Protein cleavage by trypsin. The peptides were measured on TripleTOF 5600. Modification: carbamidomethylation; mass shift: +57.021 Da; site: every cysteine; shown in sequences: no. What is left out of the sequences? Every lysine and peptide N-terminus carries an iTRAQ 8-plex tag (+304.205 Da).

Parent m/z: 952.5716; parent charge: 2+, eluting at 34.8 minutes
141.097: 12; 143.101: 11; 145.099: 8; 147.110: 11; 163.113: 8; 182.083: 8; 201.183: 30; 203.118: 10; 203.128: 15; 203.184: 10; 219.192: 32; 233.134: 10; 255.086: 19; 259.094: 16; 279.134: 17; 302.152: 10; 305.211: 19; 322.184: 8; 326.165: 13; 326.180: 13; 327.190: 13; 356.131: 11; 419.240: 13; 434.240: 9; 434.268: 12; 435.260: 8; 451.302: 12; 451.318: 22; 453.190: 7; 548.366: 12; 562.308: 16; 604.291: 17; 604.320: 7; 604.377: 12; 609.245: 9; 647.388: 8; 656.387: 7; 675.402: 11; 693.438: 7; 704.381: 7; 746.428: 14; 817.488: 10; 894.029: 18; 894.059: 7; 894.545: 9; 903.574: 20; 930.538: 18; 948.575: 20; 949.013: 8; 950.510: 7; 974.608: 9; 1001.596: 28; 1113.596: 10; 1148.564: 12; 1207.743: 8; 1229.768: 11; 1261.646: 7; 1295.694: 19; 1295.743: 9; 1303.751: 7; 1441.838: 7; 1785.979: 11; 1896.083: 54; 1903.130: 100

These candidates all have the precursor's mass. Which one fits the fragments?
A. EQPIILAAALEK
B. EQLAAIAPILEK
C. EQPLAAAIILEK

EQLAAIAPILEK, option B. b and y ions matched: 3 for A, 10 for B and 3 for C.

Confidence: 99%
Assignments:
1001.596 b7
451.318 y1
903.574 y5
305.211 tag ion
930.538 b6
562.308 b2
746.428 b4
675.402 b3
1229.768 y9
974.608 y6
647.388 a3
693.438 y3